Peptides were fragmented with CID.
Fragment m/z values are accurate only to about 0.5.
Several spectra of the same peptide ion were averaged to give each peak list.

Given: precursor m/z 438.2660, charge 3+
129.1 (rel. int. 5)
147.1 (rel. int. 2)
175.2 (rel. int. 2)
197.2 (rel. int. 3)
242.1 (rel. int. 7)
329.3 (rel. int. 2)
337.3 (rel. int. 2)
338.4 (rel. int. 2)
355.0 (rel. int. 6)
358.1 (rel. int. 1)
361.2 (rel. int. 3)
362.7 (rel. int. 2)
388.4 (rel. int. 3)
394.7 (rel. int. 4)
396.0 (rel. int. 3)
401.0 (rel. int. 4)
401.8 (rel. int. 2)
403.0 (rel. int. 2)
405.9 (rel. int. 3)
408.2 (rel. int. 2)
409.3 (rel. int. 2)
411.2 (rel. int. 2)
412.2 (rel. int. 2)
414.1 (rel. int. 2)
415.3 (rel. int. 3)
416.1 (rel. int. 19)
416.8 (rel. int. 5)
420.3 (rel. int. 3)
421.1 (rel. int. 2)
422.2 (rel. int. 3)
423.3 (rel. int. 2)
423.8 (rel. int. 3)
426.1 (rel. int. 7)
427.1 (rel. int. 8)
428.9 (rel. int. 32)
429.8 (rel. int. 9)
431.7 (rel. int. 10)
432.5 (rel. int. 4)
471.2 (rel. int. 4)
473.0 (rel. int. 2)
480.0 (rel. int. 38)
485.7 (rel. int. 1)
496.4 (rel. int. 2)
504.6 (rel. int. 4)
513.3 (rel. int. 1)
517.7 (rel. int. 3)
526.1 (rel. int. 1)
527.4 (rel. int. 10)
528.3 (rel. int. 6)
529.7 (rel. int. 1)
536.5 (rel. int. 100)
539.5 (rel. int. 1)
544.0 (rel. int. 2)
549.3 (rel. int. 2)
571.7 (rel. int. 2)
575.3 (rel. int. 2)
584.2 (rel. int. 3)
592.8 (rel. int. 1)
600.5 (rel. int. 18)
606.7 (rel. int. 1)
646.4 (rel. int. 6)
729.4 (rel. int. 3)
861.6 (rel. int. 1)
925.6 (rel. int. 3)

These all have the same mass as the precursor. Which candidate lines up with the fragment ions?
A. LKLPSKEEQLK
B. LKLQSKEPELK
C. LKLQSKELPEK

A, LKLPSKEEQLK. Match counts for b and y ions: 15 for A, 10 for B and 10 for C.

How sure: very strong, 99%
Fragment annotation:
y3+: 388.4
y7++: 431.7
y8++: 480.0
b9++ or y9-H2O++: 527.4
y9++: 536.5
y10++: 600.5
y5+: 646.4
b8+: 925.6